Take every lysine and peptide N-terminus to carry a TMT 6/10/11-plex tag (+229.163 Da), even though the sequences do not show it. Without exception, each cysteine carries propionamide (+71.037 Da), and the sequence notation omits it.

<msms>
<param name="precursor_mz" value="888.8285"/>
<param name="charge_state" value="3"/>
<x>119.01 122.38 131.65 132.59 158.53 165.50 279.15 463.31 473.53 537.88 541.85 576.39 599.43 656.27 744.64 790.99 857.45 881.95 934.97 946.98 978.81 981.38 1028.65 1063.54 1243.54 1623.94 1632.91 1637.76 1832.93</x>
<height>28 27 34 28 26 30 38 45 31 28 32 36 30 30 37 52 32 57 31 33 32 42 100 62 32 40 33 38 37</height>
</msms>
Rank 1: TWTLCGTPEYLAPEIILSK (about even)
Assignments: y2 (463.31); y3 (576.39); y7 (1028.65); b7 (1063.54)

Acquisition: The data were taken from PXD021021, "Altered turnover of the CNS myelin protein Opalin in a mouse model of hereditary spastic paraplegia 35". The sample comes from Mus musculus. Digested with trypsin. Spectrometer: LTQ Orbitrap Velos. Fragment peaks have been charge-reduced to 1+ wherever their charge could be determined.